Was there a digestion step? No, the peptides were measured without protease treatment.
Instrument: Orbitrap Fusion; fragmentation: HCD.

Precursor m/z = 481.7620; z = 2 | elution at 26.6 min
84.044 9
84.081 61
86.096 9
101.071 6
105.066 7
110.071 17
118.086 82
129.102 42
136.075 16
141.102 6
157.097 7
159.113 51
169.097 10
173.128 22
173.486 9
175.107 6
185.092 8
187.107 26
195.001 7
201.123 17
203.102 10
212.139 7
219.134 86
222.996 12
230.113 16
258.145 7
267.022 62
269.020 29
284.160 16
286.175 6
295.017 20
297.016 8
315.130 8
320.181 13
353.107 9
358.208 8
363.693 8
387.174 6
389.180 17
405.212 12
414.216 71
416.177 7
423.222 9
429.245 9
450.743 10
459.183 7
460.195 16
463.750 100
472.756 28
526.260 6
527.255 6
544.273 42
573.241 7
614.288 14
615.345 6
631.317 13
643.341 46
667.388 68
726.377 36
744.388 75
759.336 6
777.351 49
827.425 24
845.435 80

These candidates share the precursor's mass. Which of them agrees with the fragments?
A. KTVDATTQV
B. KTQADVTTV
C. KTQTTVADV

Best fit: B
Ion types: b and y; matched: 4 for A, 10 for B and 4 for C.

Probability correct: 99%
Identified fragments: y1 = 118.086 | y2 = 219.134 | y3 = 320.181 | b3 = 358.208 | b4 = 429.245 | b5 = 544.273 | b6 = 643.341 | b7 = 744.388 | b8 = 845.435 | b8++ = 423.222 | y2-H2O = 201.123 | b2-H2O = 212.139 | b5-H2O = 526.260 | b7-H2O = 726.377 | b7-H2O++ = 363.693 | b8-H2O = 827.425 | b8-H2O++ = 414.216 | a6 = 615.345 | precursor-H2O++ = 472.756 | internal-TT-CO = 175.107 | internal-TT-H2O = 185.092 | internal-TT = 203.102 | internal-TQ = 230.113 | internal-QAD = 315.130 | internal-TQAD = 416.177 | imm. Q-NH3 = 84.044 | imm. K-NH3 = 84.081 | imm. Q = 101.071